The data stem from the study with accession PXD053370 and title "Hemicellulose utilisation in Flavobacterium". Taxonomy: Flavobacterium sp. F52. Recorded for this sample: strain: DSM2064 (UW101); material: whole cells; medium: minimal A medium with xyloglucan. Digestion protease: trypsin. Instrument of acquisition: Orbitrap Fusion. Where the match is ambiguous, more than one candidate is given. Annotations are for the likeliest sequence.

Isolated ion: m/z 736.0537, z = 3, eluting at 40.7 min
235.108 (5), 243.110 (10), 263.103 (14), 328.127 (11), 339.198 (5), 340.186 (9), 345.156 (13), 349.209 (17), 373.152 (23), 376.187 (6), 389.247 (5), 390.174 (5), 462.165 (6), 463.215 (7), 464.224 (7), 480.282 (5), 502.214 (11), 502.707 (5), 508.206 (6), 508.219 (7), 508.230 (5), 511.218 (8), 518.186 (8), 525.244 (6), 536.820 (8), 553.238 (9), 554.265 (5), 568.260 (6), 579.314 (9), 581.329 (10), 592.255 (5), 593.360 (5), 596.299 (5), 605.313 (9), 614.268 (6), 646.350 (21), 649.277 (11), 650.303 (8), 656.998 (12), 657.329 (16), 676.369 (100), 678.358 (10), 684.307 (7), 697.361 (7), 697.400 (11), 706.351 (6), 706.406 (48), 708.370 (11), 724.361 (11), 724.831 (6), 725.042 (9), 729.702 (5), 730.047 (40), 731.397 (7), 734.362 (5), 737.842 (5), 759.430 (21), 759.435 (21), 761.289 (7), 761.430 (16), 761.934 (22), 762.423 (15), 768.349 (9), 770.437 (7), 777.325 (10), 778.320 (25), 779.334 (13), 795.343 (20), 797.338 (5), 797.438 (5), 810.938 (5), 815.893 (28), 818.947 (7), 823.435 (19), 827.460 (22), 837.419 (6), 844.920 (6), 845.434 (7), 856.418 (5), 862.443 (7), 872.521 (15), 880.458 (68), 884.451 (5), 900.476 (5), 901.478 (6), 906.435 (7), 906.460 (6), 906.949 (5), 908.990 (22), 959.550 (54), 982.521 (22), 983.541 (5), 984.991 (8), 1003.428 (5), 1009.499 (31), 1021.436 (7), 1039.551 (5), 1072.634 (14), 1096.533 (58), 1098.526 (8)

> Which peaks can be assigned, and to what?
| m/z | ion |
|---|---|
| 389.247 | y3 +NKK |
| 646.350 | y5 +EQ |
| 759.435 | y6 +L |
| 872.521 | y7 +L |
| 959.550 | y8 +S |
| 480.282 | y8++ |
| 1072.634 | y9 +I |
| 536.820 | y9++ |
| 593.360 | y10++ +I |
| 706.406 | y12++ +PE |
| 770.437 | y13++ +Q |
| 827.460 | y14++ +N |
| 908.990 | y15++ +Y |
| 982.521 | y16++ +F |
| 1039.551 | y17++ +N |
| 243.110 | b2 +QN |
| 390.174 | b3 +F |
| 553.238 | b4 +Y |
| 795.343 | b6 +NQ |
| 1021.436 | b8 +PE |
| 697.400 | y12-H2O++ |
| 761.430 | y13-H2O++ |
| 761.934 | y13-NH3++ |
| 818.947 | y14-NH3++ |
| 900.476 | y15-NH3++ |
| 373.152 | b3-NH3 |
| 649.277 | b5-H2O |
| 777.325 | b6-H2O |
| 778.320 | b6-NH3 |
| 1003.428 | b8-H2O |
| 525.244 | a4 |
| 730.047 | precursor-H2O+++ |
| 340.186 | PEI internal |

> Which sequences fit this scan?
QNFYNQPEIISLLEQNKK, confident, 99%

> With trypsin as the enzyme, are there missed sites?
missed=1; after K17.

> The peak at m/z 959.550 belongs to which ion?
For m/z 959.550, the assignment is y8: the last 8 residues (SLLEQNKK), charge 1+.

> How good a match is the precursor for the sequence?
Calculated m/z 736.0549 implies an error of -1.7 ppm.